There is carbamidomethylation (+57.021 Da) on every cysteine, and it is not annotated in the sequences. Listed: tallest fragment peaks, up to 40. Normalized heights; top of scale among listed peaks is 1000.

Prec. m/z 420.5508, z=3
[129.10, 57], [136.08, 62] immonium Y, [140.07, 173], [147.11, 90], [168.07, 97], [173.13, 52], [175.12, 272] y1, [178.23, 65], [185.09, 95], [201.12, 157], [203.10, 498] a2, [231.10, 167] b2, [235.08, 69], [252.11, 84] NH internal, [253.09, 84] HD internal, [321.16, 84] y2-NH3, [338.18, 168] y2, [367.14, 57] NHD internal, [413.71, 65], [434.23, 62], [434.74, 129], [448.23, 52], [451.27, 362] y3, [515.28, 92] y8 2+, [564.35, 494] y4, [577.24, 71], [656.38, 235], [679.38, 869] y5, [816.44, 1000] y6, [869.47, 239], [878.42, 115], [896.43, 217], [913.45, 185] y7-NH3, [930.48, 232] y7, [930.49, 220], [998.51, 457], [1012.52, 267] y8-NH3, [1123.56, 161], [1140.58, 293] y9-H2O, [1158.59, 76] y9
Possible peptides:
  TEVNHDILYR (0.99)
Mods: none
Bond coverage: 9 of 9
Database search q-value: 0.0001
Observed mass: 1258.631 Da
Order taken from the database: none

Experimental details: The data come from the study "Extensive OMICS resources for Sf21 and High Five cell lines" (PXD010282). The study covers Spodoptera frugiperda and Trichoplusia ni. Sample details: strain: High Five; material: cells; extract: tryptic peptides, high pH reversed-phase prefractionated; method: MaxQuant Andromeda peak list, HCD FTMS. Proteins were proteolysed with trypsin. Fragments with a clear isotope pattern were recalculated as singly charged ions.